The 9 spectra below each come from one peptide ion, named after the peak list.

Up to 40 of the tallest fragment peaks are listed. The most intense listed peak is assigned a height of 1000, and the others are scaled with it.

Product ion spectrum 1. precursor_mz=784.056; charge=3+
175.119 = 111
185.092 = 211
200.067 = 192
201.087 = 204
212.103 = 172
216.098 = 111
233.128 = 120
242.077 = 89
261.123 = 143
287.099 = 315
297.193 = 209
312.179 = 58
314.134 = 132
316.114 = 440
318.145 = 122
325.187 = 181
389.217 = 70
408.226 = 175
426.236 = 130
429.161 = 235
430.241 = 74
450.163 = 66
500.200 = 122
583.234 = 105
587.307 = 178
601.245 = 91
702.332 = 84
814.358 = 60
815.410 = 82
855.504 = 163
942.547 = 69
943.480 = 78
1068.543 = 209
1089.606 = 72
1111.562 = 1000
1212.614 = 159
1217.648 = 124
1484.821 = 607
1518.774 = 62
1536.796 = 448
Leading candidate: [Acetyl]-AAEDATNVPGGLTPAQLDQFHR
Certainty: firm, 99%
Order taken from the database: A1-A2, N7-V8, P9-L12, P14-A15, Q19-F20
Matched peaks:
175.119 = 111 "y(1)"
185.092 = 211 "b(2)"
200.067 = 192 "?"
201.087 = 204 "AE internal"
212.103 = 172 "PGG internal"
216.098 = 111 "TN internal"
233.128 = 120 "?"
242.077 = 89 "?"
261.123 = 143 "?"
287.099 = 315 "?"
297.193 = 209 "?"
312.179 = 58 "y(2)"
314.134 = 132 "b(3)"
316.114 = 440 "AED internal"
318.145 = 122 "?"
325.187 = 181 "PGGL internal"
389.217 = 70 "?"
408.226 = 175 "?"
426.236 = 130 "PGGLT internal"
429.161 = 235 "b(4)"
430.241 = 74 "?"
450.163 = 66 "?"
500.200 = 122 "b(5)"
583.234 = 105 "b(6)-H2O"
587.307 = 178 "y(4)"
601.245 = 91 "b(6)"
702.332 = 84 "y(5)"
814.358 = 60 "b(8)"
815.410 = 82 "y(6)"
855.504 = 163 "?"
942.547 = 69 "?"
943.480 = 78 "y(7)"
1068.543 = 209 "?"
1089.606 = 72 "?"
1111.562 = 1000 "y(9)"
1212.614 = 159 "y(10)"
1217.648 = 124 "?"
1484.821 = 607 "?"
1518.774 = 62 "y(14)-H2O"
1536.796 = 448 "y(14)"

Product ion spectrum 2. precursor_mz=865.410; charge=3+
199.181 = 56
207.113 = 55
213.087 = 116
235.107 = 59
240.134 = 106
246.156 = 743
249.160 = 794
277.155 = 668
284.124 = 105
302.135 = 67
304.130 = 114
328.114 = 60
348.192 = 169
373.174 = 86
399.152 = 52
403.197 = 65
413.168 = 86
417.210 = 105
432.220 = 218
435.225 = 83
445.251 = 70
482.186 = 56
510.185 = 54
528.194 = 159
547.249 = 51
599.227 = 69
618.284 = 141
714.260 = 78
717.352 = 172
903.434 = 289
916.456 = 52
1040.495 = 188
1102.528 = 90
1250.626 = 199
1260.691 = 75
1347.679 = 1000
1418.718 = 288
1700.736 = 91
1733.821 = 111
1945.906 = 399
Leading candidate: IYASVDPDAEDAPPLHWVADADAR
Certainty: firm, 99%
Order taken from the database: I1-Y2, V5-D6, P7-D8, A9-D11, P14-L15, A21-D22, A23-R24
Matched peaks:
199.181 = 56 "?"
207.113 = 55 "YA-CO internal"
213.087 = 116 "DP internal"
235.107 = 59 "YA internal"
240.134 = 106 "?"
246.156 = 743 "y(2)"
249.160 = 794 "a(2)"
277.155 = 668 "b(2)"
284.124 = 105 "PDA internal"
302.135 = 67 "SVD internal"
304.130 = 114 "?"
328.114 = 60 "DPD internal"
348.192 = 169 "b(3)"
373.174 = 86 "ASVD internal"
399.152 = 52 "DPDA internal"
403.197 = 65 "?"
413.168 = 86 "PDAE internal"
417.210 = 105 "b(4)-H2O"
432.220 = 218 "y(4)"
435.225 = 83 "b(4)"
445.251 = 70 "?"
482.186 = 56 "?"
510.185 = 54 "?"
528.194 = 159 "PDAED internal"
547.249 = 51 "y(5)"
599.227 = 69 "PDAEDA internal"
618.284 = 141 "y(6)"
714.260 = 78 "?"
717.352 = 172 "y(7)"
903.434 = 289 "y(8)"
916.456 = 52 "?"
1040.495 = 188 "y(9)"
1102.528 = 90 "?"
1250.626 = 199 "y(11)"
1260.691 = 75 "?"
1347.679 = 1000 "y(12)"
1418.718 = 288 "y(13)"
1700.736 = 91 "?"
1733.821 = 111 "y(16)"
1945.906 = 399 "y(18)"

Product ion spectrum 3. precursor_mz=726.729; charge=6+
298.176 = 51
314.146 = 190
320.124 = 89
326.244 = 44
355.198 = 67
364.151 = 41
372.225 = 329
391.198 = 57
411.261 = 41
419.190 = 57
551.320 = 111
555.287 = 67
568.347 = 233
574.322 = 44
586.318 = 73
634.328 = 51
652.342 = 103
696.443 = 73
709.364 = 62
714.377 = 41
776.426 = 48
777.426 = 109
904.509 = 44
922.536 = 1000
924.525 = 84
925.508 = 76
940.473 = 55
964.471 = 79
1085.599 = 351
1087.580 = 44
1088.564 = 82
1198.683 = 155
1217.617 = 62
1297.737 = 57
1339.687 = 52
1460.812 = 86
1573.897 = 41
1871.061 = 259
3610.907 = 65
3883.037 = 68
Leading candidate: ILVFDGVSAPWKDHLYSLEEGKPTVLYVLYPEKPVPGAK
Certainty: good, 90%
Order taken from the database: I1-V3, D5-K22, P23-V25, Y27-V28, P31-E32, P34-V35, P36-K39
Matched peaks:
298.176 = 51 "PTV internal"
314.146 = 190 "?"
320.124 = 89 "FDG internal"
326.244 = 44 "b(3)"
355.198 = 67 "y(4)-NH3"
364.151 = 41 "?"
372.225 = 329 "y(4)"
391.198 = 57 "?"
411.261 = 41 "PTVL internal"
419.190 = 57 "VFDG internal"
551.320 = 111 "y(6)-NH3"
555.287 = 67 "?"
568.347 = 233 "y(6)"
574.322 = 44 "PTVLY internal"
586.318 = 73 "?"
634.328 = 51 "?"
652.342 = 103 "?"
696.443 = 73 "y(7)"
709.364 = 62 "?"
714.377 = 41 "?"
776.426 = 48 "?"
777.426 = 109 "?"
904.509 = 44 "?"
922.536 = 1000 "y(9)"
924.525 = 84 "?"
925.508 = 76 "?"
940.473 = 55 "?"
964.471 = 79 "?"
1085.599 = 351 "y(10)"
1087.580 = 44 "?"
1088.564 = 82 "?"
1198.683 = 155 "y(11)"
1217.617 = 62 "?"
1297.737 = 57 "?"
1339.687 = 52 "?"
1460.812 = 86 "y(13)"
1573.897 = 41 "y(14)"
1871.061 = 259 "y(17)"
3610.907 = 65 "?"
3883.037 = 68 "y(35)"

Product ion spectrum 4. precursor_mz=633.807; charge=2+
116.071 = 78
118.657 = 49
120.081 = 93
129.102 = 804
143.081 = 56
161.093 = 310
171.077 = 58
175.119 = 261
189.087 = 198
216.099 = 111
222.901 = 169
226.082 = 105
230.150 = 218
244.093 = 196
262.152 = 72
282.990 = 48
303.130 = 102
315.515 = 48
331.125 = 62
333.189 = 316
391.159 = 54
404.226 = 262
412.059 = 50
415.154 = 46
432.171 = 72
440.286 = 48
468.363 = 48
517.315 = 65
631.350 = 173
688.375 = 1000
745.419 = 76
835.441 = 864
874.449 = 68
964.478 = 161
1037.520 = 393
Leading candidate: TSNEFGNLAASR
Certainty: firm, 99%
Order taken from the database: T1-S2
Matched peaks:
116.071 = 78 "?"
118.657 = 49 "?"
120.081 = 93 "immonium F"
129.102 = 804 "?"
143.081 = 56 "AA internal"
161.093 = 310 "a(2)"
171.077 = 58 "b(2)-H2O"
175.119 = 261 "y(1)"
189.087 = 198 "b(2)"
216.099 = 111 "NE-CO internal"
222.901 = 169 "?"
226.082 = 105 "NE-H2O internal"
230.150 = 218 "?"
244.093 = 196 "NE internal"
262.152 = 72 "y(2)"
282.990 = 48 "?"
303.130 = 102 "b(3)"
315.515 = 48 "?"
331.125 = 62 "SNE internal"
333.189 = 316 "y(3)"
391.159 = 54 "NEF internal"
404.226 = 262 "y(4)"
412.059 = 50 "?"
415.154 = 46 "b(4)-NH3"
432.171 = 72 "b(4)"
440.286 = 48 "?"
468.363 = 48 "?"
517.315 = 65 "y(5)"
631.350 = 173 "y(6)"
688.375 = 1000 "y(7)"
745.419 = 76 "?"
835.441 = 864 "y(8)"
874.449 = 68 "?"
964.478 = 161 "y(9)"
1037.520 = 393 "?"

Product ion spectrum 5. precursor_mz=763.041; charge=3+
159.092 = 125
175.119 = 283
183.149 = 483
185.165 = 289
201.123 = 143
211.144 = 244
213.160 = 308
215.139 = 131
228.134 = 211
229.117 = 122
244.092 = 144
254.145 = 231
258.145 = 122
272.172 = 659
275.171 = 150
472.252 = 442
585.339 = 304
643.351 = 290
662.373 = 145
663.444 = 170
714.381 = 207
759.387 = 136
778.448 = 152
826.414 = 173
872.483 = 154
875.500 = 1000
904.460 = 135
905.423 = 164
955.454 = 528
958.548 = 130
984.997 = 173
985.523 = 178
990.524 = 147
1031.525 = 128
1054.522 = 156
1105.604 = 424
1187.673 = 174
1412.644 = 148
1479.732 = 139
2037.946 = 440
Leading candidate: TYRIEYEVDQDPDYVLIR
Certainty: good, 90%
Order taken from the database: T1-Y6, D9-Q10, D13-I17
Matched peaks:
159.092 = 125 "?"
175.119 = 283 "y(1)"
183.149 = 483 "?"
185.165 = 289 "?"
201.123 = 143 "?"
211.144 = 244 "?"
213.160 = 308 "?"
215.139 = 131 "?"
228.134 = 211 "?"
229.117 = 122 "?"
244.092 = 144 "?"
254.145 = 231 "?"
258.145 = 122 "?"
272.172 = 659 "?"
275.171 = 150 "?"
472.252 = 442 "?"
585.339 = 304 "?"
643.351 = 290 "?"
662.373 = 145 "?"
663.444 = 170 "?"
714.381 = 207 "?"
759.387 = 136 "?"
778.448 = 152 "y(6)"
826.414 = 173 "b(6)"
872.483 = 154 "?"
875.500 = 1000 "y(7)"
904.460 = 135 "?"
905.423 = 164 "?"
955.454 = 528 "b(7)"
958.548 = 130 "?"
984.997 = 173 "?"
985.523 = 178 "?"
990.524 = 147 "y(8)"
1031.525 = 128 "?"
1054.522 = 156 "b(8)"
1105.604 = 424 "?"
1187.673 = 174 "?"
1412.644 = 148 "b(11)"
1479.732 = 139 "?"
2037.946 = 440 "?"

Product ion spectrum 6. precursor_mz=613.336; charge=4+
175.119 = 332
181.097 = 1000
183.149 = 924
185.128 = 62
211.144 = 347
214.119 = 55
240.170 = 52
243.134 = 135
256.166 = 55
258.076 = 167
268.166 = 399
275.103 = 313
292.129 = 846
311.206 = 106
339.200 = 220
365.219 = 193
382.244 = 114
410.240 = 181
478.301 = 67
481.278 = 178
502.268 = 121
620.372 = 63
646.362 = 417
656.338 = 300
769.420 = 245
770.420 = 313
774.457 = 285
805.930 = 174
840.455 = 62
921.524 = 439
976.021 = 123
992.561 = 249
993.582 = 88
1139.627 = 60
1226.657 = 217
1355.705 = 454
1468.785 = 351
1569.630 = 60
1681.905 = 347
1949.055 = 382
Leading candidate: YQPLPGLAAALESFAFKNTQKR
Certainty: firm, 99%
Order taken from the database: Y1-Q2, P3-L4, P5-G6, N18-K21
Matched peaks:
175.119 = 332 "y(1)"
181.097 = 1000 "?"
183.149 = 924 "PL-CO internal"
185.128 = 62 "LA internal"
211.144 = 347 "PL internal"
214.119 = 55 "AAA internal"
240.170 = 52 "?"
243.134 = 135 "LE internal"
256.166 = 55 "LAA internal"
258.076 = 167 "?"
268.166 = 399 "LPG internal"
275.103 = 313 "b(2)-NH3"
292.129 = 846 "b(2)"
311.206 = 106 "?"
339.200 = 220 "QPL internal"
365.219 = 193 "PLPG internal"
382.244 = 114 "?"
410.240 = 181 "PGLAA internal"
478.301 = 67 "PLPGL internal"
481.278 = 178 "PGLAAA internal"
502.268 = 121 "b(4)"
620.372 = 63 "?"
646.362 = 417 "y(5)"
656.338 = 300 "b(6)"
769.420 = 245 "b(7)"
770.420 = 313 "y(13)(2+)"
774.457 = 285 "y(6)"
805.930 = 174 "y(14)(2+)"
840.455 = 62 "b(8)"
921.524 = 439 "y(7)"
976.021 = 123 "?"
992.561 = 249 "y(8)"
993.582 = 88 "?"
1139.627 = 60 "y(9)"
1226.657 = 217 "y(10)"
1355.705 = 454 "y(11)"
1468.785 = 351 "y(12)"
1569.630 = 60 "?"
1681.905 = 347 "y(15)"
1949.055 = 382 "y(18)"

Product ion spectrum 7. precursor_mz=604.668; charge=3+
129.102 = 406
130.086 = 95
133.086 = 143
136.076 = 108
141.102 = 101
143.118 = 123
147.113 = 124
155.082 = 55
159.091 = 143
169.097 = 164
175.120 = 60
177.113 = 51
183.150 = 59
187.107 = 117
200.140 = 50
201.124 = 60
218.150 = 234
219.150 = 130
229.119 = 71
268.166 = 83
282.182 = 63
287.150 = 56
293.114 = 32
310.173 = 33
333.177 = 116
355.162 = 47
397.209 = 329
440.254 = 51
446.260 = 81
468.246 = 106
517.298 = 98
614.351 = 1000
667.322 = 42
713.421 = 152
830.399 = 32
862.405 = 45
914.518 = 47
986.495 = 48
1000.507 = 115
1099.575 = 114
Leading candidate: LKLTNWDEVVPALDAK
Certainty: firm, 99%
Order taken from the database: L1-E8
Matched peaks:
129.102 = 406 "y(1)-H2O"
130.086 = 95 "y(1)-NH3"
133.086 = 143 "?"
136.076 = 108 "?"
141.102 = 101 "PA-CO internal"
143.118 = 123 "?"
147.113 = 124 "y(1)"
155.082 = 55 "?"
159.091 = 143 "immonium W"
169.097 = 164 "PA internal"
175.120 = 60 "?"
177.113 = 51 "?"
183.150 = 59 "?"
187.107 = 117 "?"
200.140 = 50 "y(2)-H2O"
201.124 = 60 "y(2)-NH3"
218.150 = 234 "y(2)"
219.150 = 130 "?"
229.119 = 71 "EV internal"
268.166 = 83 "VPA internal"
282.182 = 63 "PAL internal"
287.150 = 56 "?"
293.114 = 32 "?"
310.173 = 33 "?"
333.177 = 116 "y(3)"
355.162 = 47 "?"
397.209 = 329 "PALD internal"
440.254 = 51 "?"
446.260 = 81 "y(4)"
468.246 = 106 "PALDA internal"
517.298 = 98 "y(5)"
614.351 = 1000 "y(6)"
667.322 = 42 "?"
713.421 = 152 "y(7)"
830.399 = 32 "?"
862.405 = 45 "?"
914.518 = 47 "?"
986.495 = 48 "?"
1000.507 = 115 "b(8)"
1099.575 = 114 "b(9)"

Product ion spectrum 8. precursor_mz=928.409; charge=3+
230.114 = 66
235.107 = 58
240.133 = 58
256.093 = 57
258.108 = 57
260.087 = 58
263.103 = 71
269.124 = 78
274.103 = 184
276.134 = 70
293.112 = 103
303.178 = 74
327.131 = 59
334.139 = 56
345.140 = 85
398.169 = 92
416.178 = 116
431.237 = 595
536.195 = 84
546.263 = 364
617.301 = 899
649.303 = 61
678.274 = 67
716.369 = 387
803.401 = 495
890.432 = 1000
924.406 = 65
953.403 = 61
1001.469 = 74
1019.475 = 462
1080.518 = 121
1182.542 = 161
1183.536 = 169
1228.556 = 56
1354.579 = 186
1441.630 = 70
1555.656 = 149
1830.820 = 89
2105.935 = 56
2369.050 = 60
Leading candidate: AASGEFDFQKFNSGDYESSVADQQR
Certainty: firm, 99%
Order taken from the database: A1-S3, G4-E5, F6-D7, F8-Q9, K10-F11, G14-D15, Q24-R25
Matched peaks:
230.114 = 66 "b(3)"
235.107 = 58 "FD-CO internal"
240.133 = 58 "?"
256.093 = 57 "SGE-H2O internal"
258.108 = 57 "?"
260.087 = 58 "SGD internal"
263.103 = 71 "FD internal"
269.124 = 78 "b(4)-H2O"
274.103 = 184 "SGE internal"
276.134 = 70 "FQ internal"
293.112 = 103 "YE internal"
303.178 = 74 "y(2)"
327.131 = 59 "?"
334.139 = 56 "GEF internal"
345.140 = 85 "ASGE internal"
398.169 = 92 "b(5)-H2O"
416.178 = 116 "b(5)"
431.237 = 595 "y(3)"
536.195 = 84 "?"
546.263 = 364 "y(4)"
617.301 = 899 "y(5)"
649.303 = 61 "?"
678.274 = 67 "b(7)"
716.369 = 387 "y(6)"
803.401 = 495 "y(7)"
890.432 = 1000 "y(8)"
924.406 = 65 "?"
953.403 = 61 "b(9)"
1001.469 = 74 "y(9)-H2O"
1019.475 = 462 "y(9)"
1080.518 = 121 "?"
1182.542 = 161 "y(10)"
1183.536 = 169 "y(10)+i"
1228.556 = 56 "b(11)"
1354.579 = 186 "y(12)"
1441.630 = 70 "y(13)"
1555.656 = 149 "y(14)"
1830.820 = 89 "y(16)"
2105.935 = 56 "?"
2369.050 = 60 "?"

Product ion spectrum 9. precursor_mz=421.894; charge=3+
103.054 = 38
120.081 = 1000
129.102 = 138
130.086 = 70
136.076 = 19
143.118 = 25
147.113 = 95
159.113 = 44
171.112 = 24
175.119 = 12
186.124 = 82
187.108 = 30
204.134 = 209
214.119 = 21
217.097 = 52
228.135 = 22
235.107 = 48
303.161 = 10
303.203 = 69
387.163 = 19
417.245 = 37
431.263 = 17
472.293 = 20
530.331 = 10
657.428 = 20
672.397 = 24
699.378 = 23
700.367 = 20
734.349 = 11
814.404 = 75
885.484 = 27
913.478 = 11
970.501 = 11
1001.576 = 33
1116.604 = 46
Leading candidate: FDDRVTLNVGK
Certainty: firm, 99%
Order taken from the database: D3-T6
Matched peaks:
103.054 = 38 "?"
120.081 = 1000 "immonium F"
129.102 = 138 "y(1)-H2O"
130.086 = 70 "y(1)-NH3"
136.076 = 19 "?"
143.118 = 25 "?"
147.113 = 95 "y(1)"
159.113 = 44 "?"
171.112 = 24 "?"
175.119 = 12 "?"
186.124 = 82 "y(2)-H2O"
187.108 = 30 "y(2)-NH3"
204.134 = 209 "y(2)"
214.119 = 21 "NV internal"
217.097 = 52 "?"
228.135 = 22 "LN internal"
235.107 = 48 "a(2)"
303.161 = 10 "?"
303.203 = 69 "y(3)"
387.163 = 19 "DDR internal"
417.245 = 37 "y(4)"
431.263 = 17 "?"
472.293 = 20 "?"
530.331 = 10 "y(5)"
657.428 = 20 "?"
672.397 = 24 "?"
699.378 = 23 "?"
700.367 = 20 "?"
734.349 = 11 "b(6)"
814.404 = 75 "?"
885.484 = 27 "?"
913.478 = 11 "?"
970.501 = 11 "?"
1001.576 = 33 "y(9)"
1116.604 = 46 "y(10)"

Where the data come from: Organism of origin: Verticillium dahliae JR2. Mycelium grown 5 days in potato dextrose medium; protein extraction, GFP-Trap agarose pull-down, chloroform-methanol extraction, trypsin digest with RapiGest, StageTip cleanup; nanoLC-MS/MS on Q Exactive HF (HCD), MaxQuant/Perseus label-free analysis. The proteins were cleaved with trypsin. Instrument of acquisition: Q Exactive HF. The peak lists were processed by MaxQuant, which moves fragments of known charge to their 1+ m/z.